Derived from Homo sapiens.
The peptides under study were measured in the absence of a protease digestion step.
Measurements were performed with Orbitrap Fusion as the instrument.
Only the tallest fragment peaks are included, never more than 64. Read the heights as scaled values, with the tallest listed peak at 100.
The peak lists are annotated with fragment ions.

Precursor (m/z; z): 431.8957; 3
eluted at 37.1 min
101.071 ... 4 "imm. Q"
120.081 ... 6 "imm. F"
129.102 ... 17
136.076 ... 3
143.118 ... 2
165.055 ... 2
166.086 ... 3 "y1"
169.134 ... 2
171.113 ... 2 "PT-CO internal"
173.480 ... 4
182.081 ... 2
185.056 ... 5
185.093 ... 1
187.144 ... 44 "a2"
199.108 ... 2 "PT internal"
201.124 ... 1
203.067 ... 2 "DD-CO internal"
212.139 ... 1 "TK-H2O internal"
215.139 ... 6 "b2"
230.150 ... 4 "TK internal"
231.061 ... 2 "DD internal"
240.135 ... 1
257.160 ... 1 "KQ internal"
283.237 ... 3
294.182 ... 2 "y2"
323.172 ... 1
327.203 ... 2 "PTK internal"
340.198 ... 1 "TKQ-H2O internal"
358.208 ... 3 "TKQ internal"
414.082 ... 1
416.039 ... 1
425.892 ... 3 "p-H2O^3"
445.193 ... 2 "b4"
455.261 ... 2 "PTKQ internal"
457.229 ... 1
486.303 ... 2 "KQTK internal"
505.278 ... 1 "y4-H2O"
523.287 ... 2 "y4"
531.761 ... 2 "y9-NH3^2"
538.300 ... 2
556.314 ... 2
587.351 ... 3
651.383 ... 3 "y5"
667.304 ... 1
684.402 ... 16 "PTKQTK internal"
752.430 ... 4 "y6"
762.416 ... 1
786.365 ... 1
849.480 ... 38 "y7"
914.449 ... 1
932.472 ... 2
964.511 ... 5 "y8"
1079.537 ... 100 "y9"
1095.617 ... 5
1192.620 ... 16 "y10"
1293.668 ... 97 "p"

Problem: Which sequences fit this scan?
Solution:
  TIDDPTKQTKF (prob. 99%)

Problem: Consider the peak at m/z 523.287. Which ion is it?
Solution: For m/z 523.287, the assignment is y4: the last 4 residues (QTKF), charge 1+.

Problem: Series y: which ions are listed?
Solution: y1, y2, y4, y5, y6, y7, y8, y9 and y10.

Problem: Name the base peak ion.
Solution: For m/z 1079.537, the assignment is y9: the last 9 residues (DDPTKQTKF), charge 1+.